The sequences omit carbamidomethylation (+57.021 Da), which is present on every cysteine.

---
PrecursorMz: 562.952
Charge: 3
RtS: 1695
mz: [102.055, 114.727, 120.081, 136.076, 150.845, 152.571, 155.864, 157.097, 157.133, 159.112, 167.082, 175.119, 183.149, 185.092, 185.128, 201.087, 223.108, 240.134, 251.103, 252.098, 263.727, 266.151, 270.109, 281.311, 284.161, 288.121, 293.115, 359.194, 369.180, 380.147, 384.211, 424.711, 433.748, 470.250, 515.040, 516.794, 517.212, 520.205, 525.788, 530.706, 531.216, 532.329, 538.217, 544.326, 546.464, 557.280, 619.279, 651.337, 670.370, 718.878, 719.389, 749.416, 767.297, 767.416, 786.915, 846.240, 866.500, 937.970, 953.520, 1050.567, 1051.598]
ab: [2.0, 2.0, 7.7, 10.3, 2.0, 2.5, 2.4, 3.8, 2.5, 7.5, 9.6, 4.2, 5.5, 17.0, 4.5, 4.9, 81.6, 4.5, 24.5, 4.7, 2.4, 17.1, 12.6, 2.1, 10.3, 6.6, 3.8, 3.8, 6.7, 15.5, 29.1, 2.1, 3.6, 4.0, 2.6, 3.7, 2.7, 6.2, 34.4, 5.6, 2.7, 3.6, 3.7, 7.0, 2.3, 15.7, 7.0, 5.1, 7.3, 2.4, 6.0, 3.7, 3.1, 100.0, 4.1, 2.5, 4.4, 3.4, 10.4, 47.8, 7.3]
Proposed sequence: SYEASVPSVPISTHGR
Match probability: 0.99
Modifications: none
Molecular formula: C73H115N21O25
Theoretical neutral mass: 1685.8373 Da
Matched intensity: 80%
Protein: Thyroglobulin (TG, P01266)
Location: 2193-2208
Observed mass: 1685.834 Da
Residues the ladder does not order: S1-Y2, A4-S5, T13-G15
Fragment ions:
y7+ 767.416
a2+ 223.108
y10+ 1050.567
y10++ 525.788
y7++ 384.211
b2+ 251.103
int SVP-H2O 266.151
int PS 185.092
y5+ 557.280
b3+ 380.147
int EAS-H2O 270.109
y9+ 953.520
Y immonium 136.076
int SVP 284.161
int PS-H2O 167.082
y6+ 670.370
b6-H2O+ 619.279
int EAS 288.121
b5-H2O+ 520.205
int EA 201.087
y8+ 866.500
y1+ 175.119
y4+ 470.250
int PS-CO 157.097
int YE 293.115
y7-H2O+ 749.416
b5+ 538.217
y8++ 433.748
y14++ 718.878
E immonium 102.055

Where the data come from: Species: Homo sapiens. Note that fragmentation was by HCD.